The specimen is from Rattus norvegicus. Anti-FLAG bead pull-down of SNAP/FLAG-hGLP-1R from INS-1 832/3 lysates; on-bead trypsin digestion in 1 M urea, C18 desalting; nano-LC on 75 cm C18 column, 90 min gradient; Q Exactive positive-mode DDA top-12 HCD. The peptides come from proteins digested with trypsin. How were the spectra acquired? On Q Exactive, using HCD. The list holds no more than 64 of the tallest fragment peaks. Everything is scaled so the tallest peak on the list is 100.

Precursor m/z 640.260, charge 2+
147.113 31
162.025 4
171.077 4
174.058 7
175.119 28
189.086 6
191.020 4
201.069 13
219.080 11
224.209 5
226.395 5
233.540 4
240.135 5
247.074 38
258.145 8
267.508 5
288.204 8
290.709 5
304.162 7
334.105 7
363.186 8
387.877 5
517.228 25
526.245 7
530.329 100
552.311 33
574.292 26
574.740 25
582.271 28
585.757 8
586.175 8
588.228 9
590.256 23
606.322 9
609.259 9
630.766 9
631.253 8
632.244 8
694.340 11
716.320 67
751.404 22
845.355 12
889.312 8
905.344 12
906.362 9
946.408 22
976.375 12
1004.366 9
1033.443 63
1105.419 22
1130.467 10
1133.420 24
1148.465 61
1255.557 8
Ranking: {"MDSTEPAYSEK with a sodium ion in place of a proton (+21.982 Da); the site is not settled": "90%"}
Annotated peaks:
* 147.113 = y1
* 171.077 = int. ST-H2O
* 189.086 = int. ST
* 219.080 = a2
* 247.074 = b2
* 258.145 = y2-H2O
* 334.105 = b3
* 363.186 = y3
* 517.228 = y9^2
* 526.245 = y4
* 574.740 = y10^2
* 586.175 = b5
* 631.253 = p-H2O^2
* 694.340 = y6
* 845.355 = y7
* 946.408 = y8
* 1004.366 = b9
* 1033.443 = y9
* 1130.467 = y10-H2O
* 1133.420 = b10
* 1148.465 = y10